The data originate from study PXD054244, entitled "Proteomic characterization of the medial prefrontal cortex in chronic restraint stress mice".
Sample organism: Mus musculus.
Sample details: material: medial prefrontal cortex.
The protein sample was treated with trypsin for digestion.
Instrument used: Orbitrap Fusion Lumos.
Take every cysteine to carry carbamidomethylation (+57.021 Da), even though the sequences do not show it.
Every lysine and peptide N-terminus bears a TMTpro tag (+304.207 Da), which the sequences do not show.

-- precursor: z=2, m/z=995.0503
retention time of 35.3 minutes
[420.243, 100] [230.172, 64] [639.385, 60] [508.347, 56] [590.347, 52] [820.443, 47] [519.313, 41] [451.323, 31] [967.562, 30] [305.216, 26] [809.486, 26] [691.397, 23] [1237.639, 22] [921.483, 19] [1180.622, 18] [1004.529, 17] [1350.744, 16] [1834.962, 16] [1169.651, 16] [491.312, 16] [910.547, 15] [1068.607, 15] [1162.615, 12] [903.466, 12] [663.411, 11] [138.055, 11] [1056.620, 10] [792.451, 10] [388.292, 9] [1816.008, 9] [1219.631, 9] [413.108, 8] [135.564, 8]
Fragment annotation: 305.216 = intact tag, 420.243 = b1+, 451.323 = y1+, 491.312 = a2+, 508.347 = y2+, 519.313 = b2+, 590.347 = b3+, 639.385 = y3+, 691.397 = b4+, 792.451 = y5-NH3+, 809.486 = y5+, 820.443 = b5+, 903.466 = b6-H2O+, 910.547 = y6+, 921.483 = b6+, 967.562 = y7+, 1004.529 = b7-H2O+, 1068.607 = y8+, 1162.615 = b9-H2O+, 1169.651 = y9+, 1180.622 = b9+, 1219.631 = b10-H2O+, 1237.639 = b10+
Call: DVATETTGTGIMGK [very strong]
Modifications: only the fixed ones; Matched intensity: 81%; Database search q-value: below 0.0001; Protein: Inositol polyphosphate 5-phosphatase OCRL (Ocrl, Q6NVF0); Residues: 337-350; Taxon: Mus musculus; Neutral mass: 1988.086 Da; Order not fixed by the main ion series: none